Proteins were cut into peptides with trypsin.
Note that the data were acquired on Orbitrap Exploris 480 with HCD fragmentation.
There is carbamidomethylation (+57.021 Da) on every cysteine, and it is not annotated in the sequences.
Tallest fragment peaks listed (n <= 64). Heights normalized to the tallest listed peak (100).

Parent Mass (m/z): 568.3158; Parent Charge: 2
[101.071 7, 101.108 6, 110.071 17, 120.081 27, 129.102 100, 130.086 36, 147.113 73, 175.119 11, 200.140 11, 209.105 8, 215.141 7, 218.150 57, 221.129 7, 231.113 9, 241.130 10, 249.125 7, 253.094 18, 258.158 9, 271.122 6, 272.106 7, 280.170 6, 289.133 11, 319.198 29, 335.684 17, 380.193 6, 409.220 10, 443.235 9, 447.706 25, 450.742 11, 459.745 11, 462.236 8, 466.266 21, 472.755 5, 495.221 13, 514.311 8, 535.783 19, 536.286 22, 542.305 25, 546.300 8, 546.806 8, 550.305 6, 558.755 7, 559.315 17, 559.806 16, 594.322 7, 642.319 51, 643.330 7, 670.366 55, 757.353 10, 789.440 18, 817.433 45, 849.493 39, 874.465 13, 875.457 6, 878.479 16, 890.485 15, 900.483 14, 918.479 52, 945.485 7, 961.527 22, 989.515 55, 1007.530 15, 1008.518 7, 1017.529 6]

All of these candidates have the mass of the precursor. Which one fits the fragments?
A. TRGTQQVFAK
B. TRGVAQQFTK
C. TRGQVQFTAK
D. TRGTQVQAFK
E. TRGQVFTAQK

Final answer: C, TRGQVQFTAK. Number of matched b and y ions: 7 for A, 4 for B, 16 for C, 4 for D and 7 for E.

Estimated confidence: near certain
Peak annotations:
147.113: y1
218.150: y2
319.198: y3
466.266: y4
594.322: y5
878.479: y8
258.158: b2
443.235: b4
542.305: b5
670.366: b6
335.684: b6²⁺
817.433: b7
409.220: b7²⁺
918.479: b8
459.745: b8²⁺
989.515: b9
129.102: y1-H2O
130.086: y1-NH3
200.140: y2-H2O
241.130: b2-NH3
450.742: b8-H2O²⁺
514.311: a5
789.440: a7
890.485: a8
961.527: a9
559.315: precursor-H2O²⁺
559.806: precursor-NH3²⁺
221.129: internal-FT-CO
231.113: internal-FT-H2O
249.125: internal-FT
101.071: Imm-Q
101.108: Imm-K
120.081: Imm-F